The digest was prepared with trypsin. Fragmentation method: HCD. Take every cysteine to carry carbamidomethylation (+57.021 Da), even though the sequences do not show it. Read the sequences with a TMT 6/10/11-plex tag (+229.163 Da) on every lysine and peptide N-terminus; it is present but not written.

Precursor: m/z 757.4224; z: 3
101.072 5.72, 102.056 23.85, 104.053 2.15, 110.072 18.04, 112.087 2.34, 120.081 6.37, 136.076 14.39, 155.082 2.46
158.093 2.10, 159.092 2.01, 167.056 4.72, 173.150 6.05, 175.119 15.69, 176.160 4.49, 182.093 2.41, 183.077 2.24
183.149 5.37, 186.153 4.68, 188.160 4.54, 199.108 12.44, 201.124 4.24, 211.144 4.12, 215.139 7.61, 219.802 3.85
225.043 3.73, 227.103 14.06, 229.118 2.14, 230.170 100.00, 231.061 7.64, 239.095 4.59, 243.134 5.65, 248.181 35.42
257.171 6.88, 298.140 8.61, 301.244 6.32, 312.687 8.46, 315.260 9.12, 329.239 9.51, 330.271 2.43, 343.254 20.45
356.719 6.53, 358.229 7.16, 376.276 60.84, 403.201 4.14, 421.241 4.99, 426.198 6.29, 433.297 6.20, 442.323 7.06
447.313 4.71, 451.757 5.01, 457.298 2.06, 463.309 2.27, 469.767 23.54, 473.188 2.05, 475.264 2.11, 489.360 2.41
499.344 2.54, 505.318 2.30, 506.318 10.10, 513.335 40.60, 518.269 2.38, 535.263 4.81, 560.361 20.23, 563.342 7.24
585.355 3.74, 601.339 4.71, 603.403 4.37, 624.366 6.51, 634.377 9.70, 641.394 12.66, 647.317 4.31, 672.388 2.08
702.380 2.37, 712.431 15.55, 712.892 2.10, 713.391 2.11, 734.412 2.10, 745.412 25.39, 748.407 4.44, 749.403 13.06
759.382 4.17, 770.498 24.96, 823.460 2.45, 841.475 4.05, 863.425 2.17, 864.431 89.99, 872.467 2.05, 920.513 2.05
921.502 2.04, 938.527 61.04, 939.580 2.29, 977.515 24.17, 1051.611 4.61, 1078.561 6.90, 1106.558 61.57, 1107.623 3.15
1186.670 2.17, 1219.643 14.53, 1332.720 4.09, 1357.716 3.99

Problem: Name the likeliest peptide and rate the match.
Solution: IYGADDIELLPEAQHK
ID confidence: secure, 99%

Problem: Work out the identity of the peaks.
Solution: 101.072 [immonium Q], 102.056 [immonium E], 110.072 [immonium H], 136.076 [immonium Y], 183.149 [internal-LP-CO], 199.108 [internal-PE-CO], 201.124 [internal-DI-CO], 211.144 [internal-LP], 215.139 [internal-IE-CO], 227.103 [internal-PE], 229.118 [internal-DI], 230.170 [whole tag], 231.061 [internal-DD], 243.134 [internal-IE], 257.171 [y2(2+)], 298.140 [internal-PEA], 312.687 [y3-NH3(2+)], 315.260 [a1], 343.254 [b1], 356.719 [y4(2+)], 376.276 [y1], 421.241 [y5(2+)], 426.198 [internal-PEAQ], 469.767 [y6(2+)], 473.188 [internal-DDIE], 506.318 [b2], 513.335 [y2], 563.342 [b3], 624.366 [y3-NH3], 634.377 [b4], 641.394 [y3], 712.431 [y4], 749.403 [b5], 823.460 [y5-H2O], 841.475 [y5], 864.431 [b6], 920.513 [y6-H2O], 921.502 [y6-NH3], 938.527 [y6], 977.515 [b7], 1051.611 [y7], 1078.561 [a8], 1106.558 [b8], 1219.643 [b9], 1332.720 [b10]

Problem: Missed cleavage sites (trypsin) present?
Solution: No, none.